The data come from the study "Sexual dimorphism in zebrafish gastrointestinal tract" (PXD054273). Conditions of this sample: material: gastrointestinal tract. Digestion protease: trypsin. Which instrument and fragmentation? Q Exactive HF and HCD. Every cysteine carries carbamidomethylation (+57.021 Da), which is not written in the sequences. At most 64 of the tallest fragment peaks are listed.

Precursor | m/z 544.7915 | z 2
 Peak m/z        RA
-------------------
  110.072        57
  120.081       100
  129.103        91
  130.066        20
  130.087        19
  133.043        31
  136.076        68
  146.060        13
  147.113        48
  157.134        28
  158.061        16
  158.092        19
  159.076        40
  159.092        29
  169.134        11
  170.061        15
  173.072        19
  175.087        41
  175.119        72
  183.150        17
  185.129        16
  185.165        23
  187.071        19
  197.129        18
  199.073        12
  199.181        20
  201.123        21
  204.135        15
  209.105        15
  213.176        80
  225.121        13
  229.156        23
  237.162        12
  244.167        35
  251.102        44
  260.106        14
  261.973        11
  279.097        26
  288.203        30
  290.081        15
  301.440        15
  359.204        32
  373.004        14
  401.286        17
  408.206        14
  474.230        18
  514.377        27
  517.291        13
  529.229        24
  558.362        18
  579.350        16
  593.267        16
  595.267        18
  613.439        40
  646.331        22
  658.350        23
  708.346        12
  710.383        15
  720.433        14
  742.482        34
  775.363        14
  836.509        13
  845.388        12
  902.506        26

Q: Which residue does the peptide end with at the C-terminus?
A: Residue: arginine (R).

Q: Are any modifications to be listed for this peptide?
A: None to report.

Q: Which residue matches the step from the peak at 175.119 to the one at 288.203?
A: Between the peaks lies a gap of 113.084, matching leucine or isoleucine (L/I), for which the residue mass is 113.084.

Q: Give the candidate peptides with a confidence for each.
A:
#1 DACEVLLLR - 0.99

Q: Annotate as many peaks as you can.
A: 133.043 (immonium C(cam)), 158.092 (y1-NH3), 159.076 (a2), 175.119 (y1), 187.071 (b2), 288.203 (y2), 401.286 (y3), 514.377 (y4), 613.439 (y5), 742.482 (y6), 902.506 (y7)

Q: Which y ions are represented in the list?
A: y1, y2, y3, y4, y5, y6 and y7.